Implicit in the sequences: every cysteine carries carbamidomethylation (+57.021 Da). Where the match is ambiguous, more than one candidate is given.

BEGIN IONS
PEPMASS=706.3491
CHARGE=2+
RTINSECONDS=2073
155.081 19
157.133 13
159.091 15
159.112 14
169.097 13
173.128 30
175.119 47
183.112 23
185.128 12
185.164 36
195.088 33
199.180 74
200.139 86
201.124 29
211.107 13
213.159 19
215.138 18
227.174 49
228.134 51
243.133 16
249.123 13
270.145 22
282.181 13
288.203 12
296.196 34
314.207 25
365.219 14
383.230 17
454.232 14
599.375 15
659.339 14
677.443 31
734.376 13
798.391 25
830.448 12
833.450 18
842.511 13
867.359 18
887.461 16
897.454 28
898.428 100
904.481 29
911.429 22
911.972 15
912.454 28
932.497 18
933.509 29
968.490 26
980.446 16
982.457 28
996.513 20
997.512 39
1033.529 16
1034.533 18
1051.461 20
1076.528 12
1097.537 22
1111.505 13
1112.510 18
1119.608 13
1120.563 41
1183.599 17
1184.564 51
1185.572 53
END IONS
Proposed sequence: NLSEAVM[+15.9949]ELAYR (0.99)
Modified residues: oxidation on M7 | Formula: C60H98N16O21S | Bond coverage: 6 of 11 | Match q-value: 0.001
Fragment ions: y1 at 175.119, a2 at 200.139, b2-NH3 at 211.107, b2 at 228.134, y6 at 798.391, y7-CH4SO at 833.450, y7 at 897.454, y8 at 968.490, y9-CH4SO at 1033.529, y9-CH4SO+i at 1034.533, y9 at 1097.537, y10-CH4SO at 1120.563, y10 at 1184.564, y10+i at 1185.572

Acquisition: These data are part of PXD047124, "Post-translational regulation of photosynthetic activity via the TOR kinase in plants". The sample was taken from Nicotiana benthamiana. The sample: material: leaf; treatment: biotin labelling; time: 30 min; extract: streptavidin enrichment of biotinylated proteins. The digesting enzyme was trypsin. These are HCD spectra acquired on Q Exactive.